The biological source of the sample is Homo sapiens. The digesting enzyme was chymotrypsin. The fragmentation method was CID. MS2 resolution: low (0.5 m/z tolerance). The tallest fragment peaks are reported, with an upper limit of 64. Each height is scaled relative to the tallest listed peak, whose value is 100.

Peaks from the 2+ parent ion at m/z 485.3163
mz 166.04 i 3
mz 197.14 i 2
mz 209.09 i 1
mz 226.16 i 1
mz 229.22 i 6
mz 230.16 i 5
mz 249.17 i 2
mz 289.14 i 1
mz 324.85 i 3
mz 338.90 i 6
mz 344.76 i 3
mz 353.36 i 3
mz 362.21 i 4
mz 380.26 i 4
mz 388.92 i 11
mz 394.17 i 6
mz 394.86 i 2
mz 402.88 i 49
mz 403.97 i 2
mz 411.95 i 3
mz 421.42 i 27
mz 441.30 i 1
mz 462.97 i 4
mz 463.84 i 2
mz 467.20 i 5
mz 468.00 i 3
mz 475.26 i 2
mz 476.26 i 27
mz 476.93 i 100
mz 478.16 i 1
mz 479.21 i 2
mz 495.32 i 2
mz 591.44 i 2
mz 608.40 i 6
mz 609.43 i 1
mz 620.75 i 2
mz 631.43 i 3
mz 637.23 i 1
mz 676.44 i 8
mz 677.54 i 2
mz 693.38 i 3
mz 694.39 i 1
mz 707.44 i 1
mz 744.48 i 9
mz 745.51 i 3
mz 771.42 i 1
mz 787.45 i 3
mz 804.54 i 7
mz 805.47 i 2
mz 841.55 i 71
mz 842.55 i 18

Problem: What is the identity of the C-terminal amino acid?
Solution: The residue is phenylalanine (F).

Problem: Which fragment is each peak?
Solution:
- 166.04: y1
- 362.21: y3
- 631.43: y5
- 744.48: y6
- 841.55: y7
- 421.42: y7 2+
- 495.32: b4
- 608.40: b5
- 804.54: b7
- 402.88: b7 2+
- 787.45: b7-NH3
- 476.26: p-H2O 2+
- 609.43: b5 isotope
- 745.51: y6 isotope
- 805.47: b7 isotope
- 842.55: y7 isotope

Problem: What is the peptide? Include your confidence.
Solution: KPIRLPVF, probability 0.99

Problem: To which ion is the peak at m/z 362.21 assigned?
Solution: m/z 362.21: y3, the last 3 residues (PVF), charge 1+.